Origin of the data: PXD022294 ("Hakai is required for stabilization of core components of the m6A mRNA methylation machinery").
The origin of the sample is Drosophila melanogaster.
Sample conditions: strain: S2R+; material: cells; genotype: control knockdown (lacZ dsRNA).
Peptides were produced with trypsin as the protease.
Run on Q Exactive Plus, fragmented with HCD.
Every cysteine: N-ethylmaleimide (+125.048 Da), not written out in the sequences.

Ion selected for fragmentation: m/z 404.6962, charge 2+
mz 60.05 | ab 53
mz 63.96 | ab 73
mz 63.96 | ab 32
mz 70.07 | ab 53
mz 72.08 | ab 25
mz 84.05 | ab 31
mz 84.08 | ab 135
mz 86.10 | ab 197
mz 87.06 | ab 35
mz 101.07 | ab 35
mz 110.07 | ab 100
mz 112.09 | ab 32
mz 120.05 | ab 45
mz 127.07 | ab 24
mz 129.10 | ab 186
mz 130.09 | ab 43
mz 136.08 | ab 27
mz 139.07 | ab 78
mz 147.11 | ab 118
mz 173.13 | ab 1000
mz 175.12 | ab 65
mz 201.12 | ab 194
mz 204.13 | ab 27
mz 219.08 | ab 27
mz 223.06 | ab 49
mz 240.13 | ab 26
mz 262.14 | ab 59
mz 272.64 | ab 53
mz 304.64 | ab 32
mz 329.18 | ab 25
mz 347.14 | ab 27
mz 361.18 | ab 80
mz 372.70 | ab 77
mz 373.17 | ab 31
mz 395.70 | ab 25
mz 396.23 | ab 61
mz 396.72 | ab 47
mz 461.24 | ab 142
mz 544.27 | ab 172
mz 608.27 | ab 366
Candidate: SLM[+15.9949]AQDK
Conf.: near certain, 99%
Chemical formula: C32H57N9O13S; Precursor mass error: -2.2 ppm; Bonds covered: 5 of 6; Species: Drosophila melanogaster; Order taken from the database: A4-Q5
Ions assigned: 147.11 is y1; 262.14 is y2; 461.24 is y4; 608.27 is y5; 304.64 is y5++; 361.18 is y6++; 201.12 is b2; 129.10 is y1-H2O; 130.09 is y1-NH3; 373.17 is y3-NH3; 544.27 is y5-CH4SO; 272.64 is y5-CH4SO++; 329.18 is y6-CH4SO++; 60.05 is a1; 173.13 is a2; 372.70 is parent-CH4SO++; 219.08 is int(M[+15.9949]A); 347.14 is int(M[+15.9949]AQ); 84.05 is imm(Q-NH3); 84.08 is imm(K-NH3); 86.10 is imm(L/I); 101.07 is imm(Q)